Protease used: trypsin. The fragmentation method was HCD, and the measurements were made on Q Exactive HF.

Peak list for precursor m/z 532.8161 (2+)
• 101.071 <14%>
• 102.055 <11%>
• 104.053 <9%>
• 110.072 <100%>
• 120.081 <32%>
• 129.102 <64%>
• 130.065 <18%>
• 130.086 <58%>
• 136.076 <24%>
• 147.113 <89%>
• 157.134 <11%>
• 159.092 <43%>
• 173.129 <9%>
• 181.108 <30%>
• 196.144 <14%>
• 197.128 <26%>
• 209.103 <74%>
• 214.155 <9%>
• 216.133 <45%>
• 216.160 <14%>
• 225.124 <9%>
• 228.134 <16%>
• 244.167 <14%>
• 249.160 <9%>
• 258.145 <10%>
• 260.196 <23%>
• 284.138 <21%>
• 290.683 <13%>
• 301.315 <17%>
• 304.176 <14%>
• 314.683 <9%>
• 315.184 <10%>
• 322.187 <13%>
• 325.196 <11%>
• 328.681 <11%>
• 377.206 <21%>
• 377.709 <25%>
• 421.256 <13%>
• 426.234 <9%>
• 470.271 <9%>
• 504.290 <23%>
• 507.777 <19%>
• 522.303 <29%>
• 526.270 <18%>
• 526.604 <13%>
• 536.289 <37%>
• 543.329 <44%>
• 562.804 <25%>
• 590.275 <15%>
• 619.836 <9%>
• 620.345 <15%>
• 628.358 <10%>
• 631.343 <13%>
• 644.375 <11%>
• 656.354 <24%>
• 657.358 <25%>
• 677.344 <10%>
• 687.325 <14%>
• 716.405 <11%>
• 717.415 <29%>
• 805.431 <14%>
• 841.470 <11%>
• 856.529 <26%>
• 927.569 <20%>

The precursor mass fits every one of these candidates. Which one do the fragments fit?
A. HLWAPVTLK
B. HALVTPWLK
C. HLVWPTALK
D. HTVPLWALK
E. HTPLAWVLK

Option B: HALVTPWLK. Count of matched b and y ions: 4 for A, 11 for B, 5 for C, 4 for D and 4 for E.

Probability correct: 0.99
Fragment annotation: 110.072 is H immonium, 129.102 is y1-H2O, 130.086 is y1-NH3, 147.113 is y1, 159.092 is W immonium, 181.108 is a2, 209.103 is b2, 260.196 is y2, 284.138 is internal-PW, 304.176 is b3-H2O, 322.187 is b3, 421.256 is b4, 504.290 is b5-H2O, 522.303 is b5, 543.329 is y4, 644.375 is y5, 805.431 is b7, 856.529 is y7, 927.569 is y8